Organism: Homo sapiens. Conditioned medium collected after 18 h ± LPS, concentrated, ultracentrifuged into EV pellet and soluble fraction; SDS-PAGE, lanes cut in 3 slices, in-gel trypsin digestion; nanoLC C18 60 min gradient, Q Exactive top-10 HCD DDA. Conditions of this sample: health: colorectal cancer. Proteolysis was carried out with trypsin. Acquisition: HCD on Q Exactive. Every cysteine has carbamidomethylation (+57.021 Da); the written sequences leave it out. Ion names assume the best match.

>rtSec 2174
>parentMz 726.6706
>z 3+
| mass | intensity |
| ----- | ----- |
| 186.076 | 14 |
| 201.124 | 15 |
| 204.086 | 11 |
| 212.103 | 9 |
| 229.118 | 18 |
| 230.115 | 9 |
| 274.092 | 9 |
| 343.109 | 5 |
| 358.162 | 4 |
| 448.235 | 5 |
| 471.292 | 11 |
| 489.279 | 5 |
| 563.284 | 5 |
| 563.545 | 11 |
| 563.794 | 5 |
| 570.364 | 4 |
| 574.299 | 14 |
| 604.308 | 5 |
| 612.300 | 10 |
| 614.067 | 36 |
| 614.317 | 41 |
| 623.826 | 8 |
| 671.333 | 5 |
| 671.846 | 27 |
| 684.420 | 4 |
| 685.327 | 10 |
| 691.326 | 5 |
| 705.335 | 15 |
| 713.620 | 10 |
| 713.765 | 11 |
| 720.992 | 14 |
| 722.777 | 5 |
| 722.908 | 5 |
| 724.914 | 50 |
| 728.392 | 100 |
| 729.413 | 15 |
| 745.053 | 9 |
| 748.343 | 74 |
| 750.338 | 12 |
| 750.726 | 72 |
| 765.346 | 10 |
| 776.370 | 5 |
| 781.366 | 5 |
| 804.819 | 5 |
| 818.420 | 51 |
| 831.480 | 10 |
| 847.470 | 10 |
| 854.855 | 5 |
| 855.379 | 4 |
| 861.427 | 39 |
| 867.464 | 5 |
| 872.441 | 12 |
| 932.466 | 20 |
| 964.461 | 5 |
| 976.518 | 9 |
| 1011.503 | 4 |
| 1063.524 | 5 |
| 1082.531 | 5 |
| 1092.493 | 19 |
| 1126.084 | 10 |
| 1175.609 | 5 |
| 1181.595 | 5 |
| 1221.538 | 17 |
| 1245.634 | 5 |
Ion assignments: no assignments
Peptide: not identified
Precursor neutral mass: 2176.990 Da